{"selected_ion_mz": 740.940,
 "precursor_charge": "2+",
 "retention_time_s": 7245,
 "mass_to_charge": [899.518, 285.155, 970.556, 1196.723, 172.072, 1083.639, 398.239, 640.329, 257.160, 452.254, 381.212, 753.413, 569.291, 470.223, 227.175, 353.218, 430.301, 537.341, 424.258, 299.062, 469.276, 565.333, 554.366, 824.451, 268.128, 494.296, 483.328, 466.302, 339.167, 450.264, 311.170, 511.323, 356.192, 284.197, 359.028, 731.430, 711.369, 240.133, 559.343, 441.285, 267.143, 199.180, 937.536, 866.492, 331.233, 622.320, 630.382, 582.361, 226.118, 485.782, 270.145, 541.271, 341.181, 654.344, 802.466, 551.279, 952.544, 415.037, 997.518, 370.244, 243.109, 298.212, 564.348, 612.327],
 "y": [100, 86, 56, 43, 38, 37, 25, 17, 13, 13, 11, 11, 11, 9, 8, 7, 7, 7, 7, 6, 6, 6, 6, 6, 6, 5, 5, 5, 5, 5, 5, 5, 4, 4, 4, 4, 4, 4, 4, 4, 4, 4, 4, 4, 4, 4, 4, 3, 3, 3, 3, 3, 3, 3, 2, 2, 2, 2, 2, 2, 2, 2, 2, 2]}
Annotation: y9+ = 899.518; b3+ = 285.155; y10+ = 970.556; y12+ = 1196.723; b2+ = 172.072; y11+ = 1083.639; b4+ = 398.239; a3+ = 257.160; b4-NH3+ = 381.212; internal-PATAEV = 569.291; internal-PATAE = 470.223; internal-IL = 227.175; internal-LAPA = 353.218; y4+ = 430.301; b6-NH3+ = 565.333; a6+ = 554.366; b3-NH3+ = 268.128; b5-NH3+ = 494.296; a5+ = 483.328; y9++ = 450.264; b5+ = 511.323; internal-GIL = 284.197; y7+ = 731.430; internal-APA = 240.133; y5+ = 559.343; b3-H2O+ = 267.143; internal-IL-CO = 199.180; y3+ = 331.233; y6+ = 630.382; b6+ = 582.361; y10++ = 485.782; internal-PAT = 270.145; internal-APAT = 341.181; y8+ = 802.466; y10-H2O+ = 952.544; a4+ = 370.244; internal-LLA = 298.212; b6-H2O+ = 564.348
Suggested sequence: NGILLAPATAEVALK
Certainty: 99%
Modified residues: none
Monoisotopic mass: 1479.8661 Da
Matched intensity: 80%
Bond coverage: 11 of 14
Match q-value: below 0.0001
Taxon: Aquifex aeolicus

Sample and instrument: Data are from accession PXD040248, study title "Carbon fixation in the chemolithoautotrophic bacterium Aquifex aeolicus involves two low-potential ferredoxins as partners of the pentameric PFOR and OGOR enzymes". Sample species: Aquifex aeolicus. Experimental condition: strain: VF5; material: cells; medium: SME mineral medium with H2/CO2 and thiosulfate; time: late exponential phase; extract: soluble fraction. Protein digestion was performed with trypsin. Instrument: Q Exactive (fragmentation by HCD).